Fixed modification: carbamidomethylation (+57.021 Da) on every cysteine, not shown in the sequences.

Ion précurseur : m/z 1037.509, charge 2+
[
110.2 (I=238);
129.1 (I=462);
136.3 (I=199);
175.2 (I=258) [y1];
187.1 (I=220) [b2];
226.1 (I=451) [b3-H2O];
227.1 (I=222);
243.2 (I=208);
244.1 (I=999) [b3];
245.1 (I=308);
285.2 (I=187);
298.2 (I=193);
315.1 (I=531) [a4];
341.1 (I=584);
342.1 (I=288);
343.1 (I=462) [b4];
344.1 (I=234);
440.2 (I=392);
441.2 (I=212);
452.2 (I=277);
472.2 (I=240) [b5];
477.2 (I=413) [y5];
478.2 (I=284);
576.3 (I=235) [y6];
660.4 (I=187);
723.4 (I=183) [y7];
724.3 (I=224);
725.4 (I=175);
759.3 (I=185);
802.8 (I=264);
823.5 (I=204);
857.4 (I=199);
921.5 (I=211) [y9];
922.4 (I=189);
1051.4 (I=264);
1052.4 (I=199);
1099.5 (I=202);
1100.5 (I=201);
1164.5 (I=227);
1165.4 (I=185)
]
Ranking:
* DAGVEPQDVLEVVM(+15.99)VGGSTR - 90%
PTMs: oxidation on M14 | Molecular formula: C86H144N24O33S | Calculated mass: 2073.0048 Da | Explained intensity: 37% | Bond coverage: 9 of 19 | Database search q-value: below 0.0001 | Order not fixed by the main ion series: D1-A2, P6-E11, G16-T19

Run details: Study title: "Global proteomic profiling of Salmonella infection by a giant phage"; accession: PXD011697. Derived from Salmonella phage SPN3US. The sample: material: cells; medium: M9CA medium with glucose. Digested with trypsin. Analysis was carried out on Orbitrap Fusion Lumos. Low-resolution MS/MS; allow 0.5 m/z on fragment masses.